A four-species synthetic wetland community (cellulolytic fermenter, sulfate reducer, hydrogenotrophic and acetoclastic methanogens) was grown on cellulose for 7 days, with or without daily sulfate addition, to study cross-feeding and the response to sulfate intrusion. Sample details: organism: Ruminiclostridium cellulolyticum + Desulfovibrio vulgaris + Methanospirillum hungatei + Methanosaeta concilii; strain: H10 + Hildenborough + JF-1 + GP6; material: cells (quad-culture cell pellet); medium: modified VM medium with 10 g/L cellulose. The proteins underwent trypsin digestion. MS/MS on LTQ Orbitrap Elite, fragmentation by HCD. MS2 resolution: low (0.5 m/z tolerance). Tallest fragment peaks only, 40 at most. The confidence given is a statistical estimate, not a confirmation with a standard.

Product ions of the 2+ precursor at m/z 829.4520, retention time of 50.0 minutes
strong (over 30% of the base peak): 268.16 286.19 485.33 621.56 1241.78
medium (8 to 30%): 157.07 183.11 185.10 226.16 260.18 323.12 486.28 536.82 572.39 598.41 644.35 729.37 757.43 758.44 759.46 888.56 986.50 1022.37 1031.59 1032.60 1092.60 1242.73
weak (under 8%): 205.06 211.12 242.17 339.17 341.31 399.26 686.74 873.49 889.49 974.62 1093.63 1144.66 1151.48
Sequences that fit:
1) IATMPLGSW[+31.9898]AIPQIK, probability 85%
Formula: C76H124N18O21S
Error: -0.9 ppm
Cleavages seen: 9 of 14
Protein: Extracellular solute-binding protein family 1 (Ccel_2997, B8I8V9)
Position in protein: 286-300
Protein's organism: Ruminiclostridium cellulolyticum
Annotation:
a(2)	157.07
b(2)	185.10
y(2)-H2O	242.17
y(2)	260.18
b(3)-H2O	268.16
b(3)	286.19
b(4)-H2O	399.26
y(4)	485.33
y(5)	598.41
y(11) 2+	621.56
y(12) 2+	686.74
y(8)	974.62
y(9)	1031.59
y(9) 13C	1032.60
y(10)	1144.66
y(11)	1241.78
y(11) 13C	1242.73